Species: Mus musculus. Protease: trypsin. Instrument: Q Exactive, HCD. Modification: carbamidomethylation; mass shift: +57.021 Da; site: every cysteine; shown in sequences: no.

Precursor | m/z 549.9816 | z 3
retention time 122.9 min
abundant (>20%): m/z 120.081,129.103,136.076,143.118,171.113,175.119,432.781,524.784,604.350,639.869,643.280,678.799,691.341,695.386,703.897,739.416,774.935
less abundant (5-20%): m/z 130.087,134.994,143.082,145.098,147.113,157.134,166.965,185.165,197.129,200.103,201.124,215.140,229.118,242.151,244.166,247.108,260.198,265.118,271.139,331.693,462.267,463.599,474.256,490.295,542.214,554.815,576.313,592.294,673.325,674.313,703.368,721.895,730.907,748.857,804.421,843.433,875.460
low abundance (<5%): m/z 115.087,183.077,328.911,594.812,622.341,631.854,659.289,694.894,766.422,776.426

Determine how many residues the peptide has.
Length: 15 residues.

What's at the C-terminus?
It is arginine (R).

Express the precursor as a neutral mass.
In daltons, 1646.923, from (m/z − 1.00728) × 3.

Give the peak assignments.
175.12 (y1 +R); 432.78 (y7^2+); 490.30 (y8^2+ +D); 554.82 (y9^2+ +E); 604.35 (y10^2+ +V); 639.87 (y11^2+ +A); 703.90 (y12^2+ +Q); 739.42 (y13^2+ +A); 774.94 (y14^2+ +A); 171.11 (b2 +VA); 242.15 (b3 +A); 694.89 (y12-18^2+); 695.39 (y12-17^2+); 730.91 (y13-17^2+); 766.42 (y14-17^2+); 143.12 (a2); 115.09 (internal-AA-28); 143.08 (internal-AA); 200.10 (internal-AQ); 201.12 (internal-VE-28); 229.12 (internal-VE); 271.14 (internal-AAQ)

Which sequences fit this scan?
VAAQAVEDVLHIARR [very high, 99%]

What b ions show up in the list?
b2 and b3.

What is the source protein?
NAD kinase 2, mitochondrial (Nadk2, Q8C5H8), residues 336 to 350.